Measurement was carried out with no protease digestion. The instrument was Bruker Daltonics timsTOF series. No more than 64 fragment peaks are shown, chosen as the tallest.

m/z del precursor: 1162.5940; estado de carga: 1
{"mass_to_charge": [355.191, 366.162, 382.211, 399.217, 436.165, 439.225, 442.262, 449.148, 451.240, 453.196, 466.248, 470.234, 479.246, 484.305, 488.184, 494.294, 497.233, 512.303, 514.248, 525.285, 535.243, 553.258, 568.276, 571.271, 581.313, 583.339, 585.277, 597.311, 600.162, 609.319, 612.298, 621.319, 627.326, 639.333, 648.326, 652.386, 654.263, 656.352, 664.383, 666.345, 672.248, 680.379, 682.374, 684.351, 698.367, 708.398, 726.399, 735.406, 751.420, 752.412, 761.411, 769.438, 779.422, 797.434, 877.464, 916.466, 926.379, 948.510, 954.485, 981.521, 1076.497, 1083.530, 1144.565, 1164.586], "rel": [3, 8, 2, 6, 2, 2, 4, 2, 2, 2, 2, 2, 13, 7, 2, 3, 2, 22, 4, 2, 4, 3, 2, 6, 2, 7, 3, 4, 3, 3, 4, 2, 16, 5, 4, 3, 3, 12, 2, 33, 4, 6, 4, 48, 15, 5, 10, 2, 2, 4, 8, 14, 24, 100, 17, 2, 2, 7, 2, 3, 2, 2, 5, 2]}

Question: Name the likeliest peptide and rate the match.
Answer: DVAPSTLLPSY
Match confidence: almost certain, 99%
Other candidates: none

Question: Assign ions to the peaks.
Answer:
internal-VAPS	355.191
y3	366.162
internal-PSTL	399.217
b5	470.234
y4	479.246
internal-PSTLL	512.303
b6-H2O	553.258
b6	571.271
a7	656.352
b7-H2O	666.345
b7	684.351
a8	769.438
b8-H2O	779.422
b8	797.434
y8	877.464
y9	948.510
b10	981.521
parent-H2O	1144.565

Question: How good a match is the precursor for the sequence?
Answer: Theoretical m/z 1162.5990; mass error -4.3 ppm.

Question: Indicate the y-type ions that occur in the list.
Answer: y3, y4, y8 and y9.

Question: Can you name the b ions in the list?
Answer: b5, b6, b7, b8 and b10.